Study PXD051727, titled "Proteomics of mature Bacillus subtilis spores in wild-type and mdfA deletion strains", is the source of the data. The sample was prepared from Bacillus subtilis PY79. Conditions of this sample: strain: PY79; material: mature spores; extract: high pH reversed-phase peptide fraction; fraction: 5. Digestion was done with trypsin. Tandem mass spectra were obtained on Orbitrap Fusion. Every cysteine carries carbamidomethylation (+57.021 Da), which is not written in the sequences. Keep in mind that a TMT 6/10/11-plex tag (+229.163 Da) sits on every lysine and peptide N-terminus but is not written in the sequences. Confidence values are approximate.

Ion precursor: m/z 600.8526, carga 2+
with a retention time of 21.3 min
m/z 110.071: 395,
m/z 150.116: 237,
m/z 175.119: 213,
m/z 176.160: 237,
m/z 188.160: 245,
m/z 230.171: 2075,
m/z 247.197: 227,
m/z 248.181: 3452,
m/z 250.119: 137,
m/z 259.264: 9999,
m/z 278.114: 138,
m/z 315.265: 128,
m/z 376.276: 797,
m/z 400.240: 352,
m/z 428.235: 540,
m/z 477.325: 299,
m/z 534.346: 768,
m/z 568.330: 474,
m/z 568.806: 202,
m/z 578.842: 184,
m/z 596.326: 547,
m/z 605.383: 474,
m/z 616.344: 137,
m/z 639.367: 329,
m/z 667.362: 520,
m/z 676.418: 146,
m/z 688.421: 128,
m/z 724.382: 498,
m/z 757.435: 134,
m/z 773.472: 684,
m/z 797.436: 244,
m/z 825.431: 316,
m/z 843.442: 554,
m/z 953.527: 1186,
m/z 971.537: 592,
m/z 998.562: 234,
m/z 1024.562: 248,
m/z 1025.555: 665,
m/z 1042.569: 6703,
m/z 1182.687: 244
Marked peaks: whole tag at 230.171, y1+ at 376.276, a2+ at 400.240, b2+ at 428.235, y2+ at 477.325, y3+ at 534.346, a4+ at 568.330, b4+ at 596.326, y4+ at 605.383, a5+ at 639.367, b5+ at 667.362, y5+ at 676.418, b6+ at 724.382, y6+ at 773.472, a7+ at 797.436, b7+ at 825.431
Peptide: Q[Ammonia-loss]SPAAGTK (prob. 0.75)
Measured neutral mass: 1199.691 Da